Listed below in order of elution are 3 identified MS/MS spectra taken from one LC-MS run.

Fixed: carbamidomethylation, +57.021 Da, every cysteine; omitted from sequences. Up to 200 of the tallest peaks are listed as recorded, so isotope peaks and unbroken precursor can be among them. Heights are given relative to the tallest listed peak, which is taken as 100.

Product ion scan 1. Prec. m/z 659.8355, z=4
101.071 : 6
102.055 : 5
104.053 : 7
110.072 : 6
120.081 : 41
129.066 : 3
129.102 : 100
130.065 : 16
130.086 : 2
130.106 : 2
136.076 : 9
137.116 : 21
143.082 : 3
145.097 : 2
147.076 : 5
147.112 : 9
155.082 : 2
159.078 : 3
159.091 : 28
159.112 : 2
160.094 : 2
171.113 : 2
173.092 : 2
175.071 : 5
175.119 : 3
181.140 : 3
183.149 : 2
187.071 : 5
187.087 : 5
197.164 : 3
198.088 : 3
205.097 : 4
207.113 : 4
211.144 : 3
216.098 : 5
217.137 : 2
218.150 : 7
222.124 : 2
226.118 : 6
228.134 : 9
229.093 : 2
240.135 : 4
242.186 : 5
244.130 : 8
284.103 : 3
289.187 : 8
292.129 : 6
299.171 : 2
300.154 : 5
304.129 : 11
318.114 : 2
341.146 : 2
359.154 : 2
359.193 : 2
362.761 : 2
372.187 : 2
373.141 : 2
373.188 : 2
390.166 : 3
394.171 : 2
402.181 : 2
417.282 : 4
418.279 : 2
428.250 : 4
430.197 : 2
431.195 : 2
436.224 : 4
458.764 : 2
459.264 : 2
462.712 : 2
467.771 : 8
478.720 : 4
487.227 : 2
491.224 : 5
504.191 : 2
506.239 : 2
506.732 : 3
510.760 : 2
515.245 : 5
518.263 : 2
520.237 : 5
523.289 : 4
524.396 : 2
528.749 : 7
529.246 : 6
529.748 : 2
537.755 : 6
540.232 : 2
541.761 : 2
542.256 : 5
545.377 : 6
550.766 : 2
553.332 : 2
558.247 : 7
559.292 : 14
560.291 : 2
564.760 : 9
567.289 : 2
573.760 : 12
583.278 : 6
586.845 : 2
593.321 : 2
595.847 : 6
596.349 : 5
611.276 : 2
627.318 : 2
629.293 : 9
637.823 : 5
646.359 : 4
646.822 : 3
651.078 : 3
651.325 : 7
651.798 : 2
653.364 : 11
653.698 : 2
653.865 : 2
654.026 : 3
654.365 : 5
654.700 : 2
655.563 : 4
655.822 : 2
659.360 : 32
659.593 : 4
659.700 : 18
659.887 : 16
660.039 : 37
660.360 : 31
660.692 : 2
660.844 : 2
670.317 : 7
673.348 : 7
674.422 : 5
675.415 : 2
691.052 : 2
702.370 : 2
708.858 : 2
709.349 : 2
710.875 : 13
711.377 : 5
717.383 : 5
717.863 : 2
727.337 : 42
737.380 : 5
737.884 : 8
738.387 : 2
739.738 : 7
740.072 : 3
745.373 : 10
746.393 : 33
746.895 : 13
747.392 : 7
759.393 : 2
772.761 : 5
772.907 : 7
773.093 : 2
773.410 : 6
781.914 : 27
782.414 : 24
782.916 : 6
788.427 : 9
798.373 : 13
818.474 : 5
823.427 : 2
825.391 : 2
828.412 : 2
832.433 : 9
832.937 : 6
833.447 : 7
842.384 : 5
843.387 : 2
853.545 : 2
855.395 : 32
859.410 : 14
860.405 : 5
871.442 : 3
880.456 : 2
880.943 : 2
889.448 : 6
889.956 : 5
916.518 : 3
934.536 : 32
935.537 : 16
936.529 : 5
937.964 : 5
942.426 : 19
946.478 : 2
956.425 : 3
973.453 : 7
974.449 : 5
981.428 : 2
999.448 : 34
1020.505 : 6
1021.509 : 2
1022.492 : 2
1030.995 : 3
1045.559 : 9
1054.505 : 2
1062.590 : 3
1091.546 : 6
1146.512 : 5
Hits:
* KLGEMWNNTAADDKQPYEKKAAK (firm)
Theoretical neutral mass: 2635.3064 Da | Error: +2.4 ppm | Cleavages seen: 19 of 22 | From protein: High mobility group protein B1 (HMGB1, P09429) | Order not shown by the fragments: K1-L2, G3-E4, P16-Y17
Annotated peaks: 101.071: immonium Q, 102.055: immonium E, 104.053: immonium M, 129.102: y1-H2O, 130.086: y1-NH3, 130.106: y1-H2O iso1, 136.076: immonium Y, 145.097: y3²⁺, 147.112: y1, 159.091: immonium W, 160.094: immonium W iso1, 218.150: y2, 226.118: int(TAA-H2O), 242.186: b2, 244.130: int(TAA), 289.187: y3, 300.154: int(LGE), 318.114: int(GEM), 359.154: int(DDK), 372.187: int(DKQ), 373.188: b6²⁺, 390.166: int(PYE), 417.282: y4, 428.250: b4, 431.195: int(LGEM), 458.764: y8-H2O²⁺, 459.264: y8-H2O²⁺ iso1, 467.771: y8²⁺, 478.720: b8-NH3²⁺, 487.227: b8²⁺, 504.191: int(GEMW), 518.263: int(PYEK), 523.289: y9-NH3²⁺, 528.749: b9-H2O²⁺, 529.246: b9-H2O²⁺ iso1, 529.748: b9-H2O²⁺ iso2, 537.755: b9²⁺, 545.377: y5, 559.292: b5, 560.291: b5 iso1, 564.760: b10-NH3²⁺, 586.845: y10-H2O²⁺, 595.847: y10²⁺, 596.349: y10²⁺ iso1, 646.359: int(PYEKK), 653.364: y11²⁺, 653.865: y11²⁺ iso1, 674.422: y6, 702.370: y12-NH3²⁺, 710.875: y12²⁺, 711.377: y12²⁺ iso1, 737.380: y13-H2O²⁺, 737.884: y13-NH3²⁺, 738.387: y13-NH3²⁺ iso1, 745.373: b6, 746.393: y13²⁺, 746.895: y13²⁺ iso1, 747.392: y13²⁺ iso2, 772.907: y14-H2O²⁺, 773.410: y14-H2O²⁺ iso1, 781.914: y14²⁺, 782.414: y14²⁺ iso1, 782.916: y14²⁺ iso2, 823.427: y15-H2O²⁺, 832.433: y15²⁺, 832.937: y15²⁺ iso1, 842.384: b7-NH3, 843.387: b7-NH3 iso1, 859.410: b7, 880.456: y16-H2O²⁺, 880.943: y16-NH3²⁺, 889.448: y16²⁺, 889.956: y16²⁺ iso1, 916.518: y8-H2O, 934.536: y8, 935.537: y8 iso1, 937.964: y17-NH3²⁺, 946.478: y17²⁺, 956.425: b8-NH3, 973.453: b8, 974.449: b8 iso1, 1030.995: y18-NH3²⁺, 1045.559: y9-NH3, 1062.590: y9

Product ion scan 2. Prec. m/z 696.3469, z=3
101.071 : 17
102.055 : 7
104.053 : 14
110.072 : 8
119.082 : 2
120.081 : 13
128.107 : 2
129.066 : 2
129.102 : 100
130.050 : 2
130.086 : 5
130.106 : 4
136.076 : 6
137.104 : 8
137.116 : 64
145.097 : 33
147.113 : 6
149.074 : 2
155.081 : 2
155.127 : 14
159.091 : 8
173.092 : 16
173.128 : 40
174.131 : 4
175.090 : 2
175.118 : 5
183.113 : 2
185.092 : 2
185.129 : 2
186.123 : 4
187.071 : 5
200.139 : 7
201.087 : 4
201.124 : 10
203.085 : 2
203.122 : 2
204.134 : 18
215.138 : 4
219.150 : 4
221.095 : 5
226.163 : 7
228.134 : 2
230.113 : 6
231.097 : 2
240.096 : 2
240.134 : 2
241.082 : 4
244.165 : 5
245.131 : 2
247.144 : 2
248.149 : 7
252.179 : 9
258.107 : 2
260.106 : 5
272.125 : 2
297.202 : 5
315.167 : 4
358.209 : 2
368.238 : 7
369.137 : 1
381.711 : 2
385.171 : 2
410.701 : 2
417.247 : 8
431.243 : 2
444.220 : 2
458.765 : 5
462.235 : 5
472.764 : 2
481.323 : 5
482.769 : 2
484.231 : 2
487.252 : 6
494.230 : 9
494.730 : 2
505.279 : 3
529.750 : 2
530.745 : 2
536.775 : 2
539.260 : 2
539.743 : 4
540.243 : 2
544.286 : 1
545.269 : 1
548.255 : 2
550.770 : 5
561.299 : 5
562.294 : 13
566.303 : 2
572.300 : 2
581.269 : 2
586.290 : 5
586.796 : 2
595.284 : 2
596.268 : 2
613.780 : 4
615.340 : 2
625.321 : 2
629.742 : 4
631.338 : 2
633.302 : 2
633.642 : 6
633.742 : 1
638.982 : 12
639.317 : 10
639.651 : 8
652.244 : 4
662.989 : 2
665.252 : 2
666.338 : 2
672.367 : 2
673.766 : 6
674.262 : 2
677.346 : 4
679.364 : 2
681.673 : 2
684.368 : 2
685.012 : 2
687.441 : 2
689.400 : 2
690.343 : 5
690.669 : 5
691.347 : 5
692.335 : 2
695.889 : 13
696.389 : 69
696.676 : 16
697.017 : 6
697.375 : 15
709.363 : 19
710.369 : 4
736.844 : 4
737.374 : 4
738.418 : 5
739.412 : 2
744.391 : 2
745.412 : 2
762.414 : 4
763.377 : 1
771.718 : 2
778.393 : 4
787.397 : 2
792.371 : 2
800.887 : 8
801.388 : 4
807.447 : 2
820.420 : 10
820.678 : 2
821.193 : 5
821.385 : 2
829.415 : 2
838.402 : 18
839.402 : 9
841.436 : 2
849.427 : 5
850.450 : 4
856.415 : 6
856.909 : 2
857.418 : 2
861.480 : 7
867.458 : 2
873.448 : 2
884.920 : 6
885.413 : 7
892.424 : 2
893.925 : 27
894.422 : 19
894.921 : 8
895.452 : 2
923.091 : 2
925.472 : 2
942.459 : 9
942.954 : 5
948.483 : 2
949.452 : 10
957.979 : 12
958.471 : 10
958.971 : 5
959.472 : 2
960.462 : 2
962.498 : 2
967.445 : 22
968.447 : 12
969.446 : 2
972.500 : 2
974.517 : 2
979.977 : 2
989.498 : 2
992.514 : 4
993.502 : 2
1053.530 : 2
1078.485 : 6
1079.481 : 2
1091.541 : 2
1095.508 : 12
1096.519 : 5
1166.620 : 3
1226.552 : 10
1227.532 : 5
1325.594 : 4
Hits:
* TAKGEKFVMQEEFSRDGK (firm)
Theoretical neutral mass: 2086.0153 Da | Error: +1.7 ppm | Cleavages seen: 15 of 17 | From protein: Protein disulfide-isomerase A3 (PDIA3, P30101) | Order not shown by the fragments: S14-D16
Annotated peaks: 101.071: immonium Q, 102.055: immonium E, 104.053: immonium M, 120.081: immonium F, 129.102: y1-H2O, 130.086: y1-NH3, 130.106: y1-H2O iso1, 145.097: a2, 147.113: y1, 155.081: b2-H2O, 173.092: b2, 186.123: y2-H2O, 204.134: y2, 315.167: int(KGE), 358.209: b4, 381.711: b7²⁺, 410.701: y7-H2O²⁺, 431.243: b8²⁺, 462.235: int(GEKF), 484.231: y8²⁺, 487.252: b5, 539.260: y9-H2O²⁺, 539.743: y9-NH3²⁺, 540.243: y9-NH3²⁺ iso1, 544.286: y5-H2O, 545.269: y5-NH3, 548.255: y9²⁺, 562.294: y5, 613.780: y10²⁺, 615.340: b6, 625.321: b11²⁺, 638.982: y16³⁺, 639.317: y16³⁺ iso1, 639.651: y16³⁺ iso2, 690.343: parent-H2O³⁺, 690.669: parent-NH3³⁺, 692.335: y6-NH3, 709.363: y6, 710.369: y6 iso1, 736.844: y12²⁺, 744.391: b7-H2O, 762.414: b7, 763.377: b13²⁺, 792.371: y13-NH3²⁺, 800.887: y13²⁺, 801.388: y13²⁺ iso1, 821.385: y7-NH3, 838.402: y7, 839.402: y7 iso1, 856.415: y14-H2O²⁺, 856.909: y14-H2O²⁺ iso1, 857.418: y14-H2O²⁺ iso2, 861.480: b8, 884.920: y15-H2O²⁺, 893.925: y15²⁺, 894.422: y15²⁺ iso1, 894.921: y15²⁺ iso2, 942.459: b16²⁺, 942.954: b16²⁺ iso1, 949.452: y8-H2O, 957.979: y16²⁺, 967.445: y8, 968.447: y8 iso1, 969.446: y8 iso2, 974.517: b9-H2O, 992.514: b9, 993.502: y17²⁺, 1078.485: y9-NH3, 1079.481: y9-NH3 iso1, 1095.508: y9, 1096.519: y9 iso1, 1226.552: y10, 1325.594: y11

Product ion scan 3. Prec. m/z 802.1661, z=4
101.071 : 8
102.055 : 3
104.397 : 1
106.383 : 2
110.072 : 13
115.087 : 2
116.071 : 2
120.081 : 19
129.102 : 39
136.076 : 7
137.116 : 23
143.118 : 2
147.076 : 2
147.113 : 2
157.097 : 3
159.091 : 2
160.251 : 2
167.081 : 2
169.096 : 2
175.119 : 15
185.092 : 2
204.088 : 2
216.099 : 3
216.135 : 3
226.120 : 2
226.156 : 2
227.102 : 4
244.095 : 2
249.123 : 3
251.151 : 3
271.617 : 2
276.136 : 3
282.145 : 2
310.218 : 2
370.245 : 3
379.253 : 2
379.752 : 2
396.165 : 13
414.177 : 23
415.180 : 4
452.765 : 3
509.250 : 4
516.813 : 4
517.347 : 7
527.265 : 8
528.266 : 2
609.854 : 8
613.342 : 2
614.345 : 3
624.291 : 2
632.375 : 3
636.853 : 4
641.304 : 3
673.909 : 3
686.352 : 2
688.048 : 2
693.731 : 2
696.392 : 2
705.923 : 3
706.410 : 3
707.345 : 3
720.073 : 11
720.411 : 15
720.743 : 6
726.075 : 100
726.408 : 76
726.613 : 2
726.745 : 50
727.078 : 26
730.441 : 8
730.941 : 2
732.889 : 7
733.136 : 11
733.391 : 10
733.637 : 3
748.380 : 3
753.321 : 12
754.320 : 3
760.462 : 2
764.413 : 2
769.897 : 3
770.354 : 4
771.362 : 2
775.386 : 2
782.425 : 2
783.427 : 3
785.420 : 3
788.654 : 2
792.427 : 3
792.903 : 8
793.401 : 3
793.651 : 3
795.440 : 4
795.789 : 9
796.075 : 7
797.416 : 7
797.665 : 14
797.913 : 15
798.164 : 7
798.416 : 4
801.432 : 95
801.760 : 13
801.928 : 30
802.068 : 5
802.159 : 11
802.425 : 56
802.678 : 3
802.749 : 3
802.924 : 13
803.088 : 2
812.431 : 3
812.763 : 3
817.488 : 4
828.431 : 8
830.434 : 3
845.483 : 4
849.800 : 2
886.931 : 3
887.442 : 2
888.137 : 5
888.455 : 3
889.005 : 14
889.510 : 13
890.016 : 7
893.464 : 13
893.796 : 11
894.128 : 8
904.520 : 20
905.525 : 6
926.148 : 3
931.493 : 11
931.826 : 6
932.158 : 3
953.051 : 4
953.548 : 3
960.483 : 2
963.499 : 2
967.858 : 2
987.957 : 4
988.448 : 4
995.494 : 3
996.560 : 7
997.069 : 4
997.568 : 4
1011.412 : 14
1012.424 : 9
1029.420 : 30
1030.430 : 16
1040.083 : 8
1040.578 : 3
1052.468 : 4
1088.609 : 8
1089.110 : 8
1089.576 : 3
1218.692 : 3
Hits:
* EFHLNESGDPSSKSTEIKWKSGKDLTKR selected as M+1 (good)
Theoretical neutral mass: 3203.6211 Da | Cleavages seen: 23 of 27 | From protein: Protein SET (SET, Q01105) | Order not shown by the fragments: E1-F2, T15-E16, L25-K27
Annotated peaks: 102.055: a1, 110.072: immonium H, 120.081: immonium F, 157.097: int(PS-CO), 159.091: immonium W, 167.081: int(PS-H2O), 175.119: y1, 185.092: int(PS), 216.099: int(NE-CO), 216.135: int(SK), 244.095: int(NE), 249.123: a2, 251.151: int(HL), 396.165: b3-H2O, 414.177: b3, 415.180: b3 iso1, 452.765: y8²⁺, 509.250: b4-H2O, 516.813: y9²⁺, 517.347: y4, 527.265: b4, 528.266: b4 iso1, 609.854: y10²⁺, 632.375: y5, 641.304: b5, 673.909: y11²⁺, 693.731: y18³⁺, 726.075: y19³⁺, 726.408: y19³⁺ iso1, 726.745: y19³⁺ iso2, 727.078: y19³⁺ iso3, 730.441: y12²⁺, 730.941: y12²⁺ iso1, 732.889: y26⁴⁺, 733.136: y26⁴⁺ iso1, 733.391: y26⁴⁺ iso2, 733.637: y26⁴⁺ iso3, 753.321: b6-NH3, 754.320: b6-NH3 iso1, 760.462: y6, 764.413: y20³⁺, 770.354: b6, 771.362: b6 iso1, 783.427: y21³⁺, 797.416: parent-H2O⁴⁺, 797.665: parent-NH3⁴⁺, 797.913: parent-NH3⁴⁺ iso1, 798.164: parent-NH3⁴⁺ iso2, 798.416: parent-NH3⁴⁺ iso3, 812.431: y22³⁺, 812.763: y22³⁺ iso1, 817.488: y7, 845.483: y14²⁺, 889.005: y15²⁺, 889.510: y15²⁺ iso1, 890.016: y15²⁺ iso2, 893.464: y24³⁺, 893.796: y24³⁺ iso1, 894.128: y24³⁺ iso2, 904.520: y8, 905.525: y8 iso1, 953.051: y16²⁺, 953.548: y16²⁺ iso1, 996.560: y17²⁺, 997.069: y17²⁺ iso1, 997.568: y17²⁺ iso2, 1011.412: b9-H2O, 1012.424: b9-H2O iso1, 1029.420: b9, 1030.430: b9 iso1, 1040.083: y18²⁺, 1040.578: y18²⁺ iso1, 1088.609: y19²⁺, 1089.110: y19²⁺ iso1, 1218.692: y10

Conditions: The sample was obtained from Homo sapiens. Experimental condition: strain: MCF-7; material: cell lysate; method: SILAC, Q Exactive; silac pair: MCF-7 vs MCF-7 control. The peptides come from proteins digested with trypsin. Fragmentation was carried out by HCD.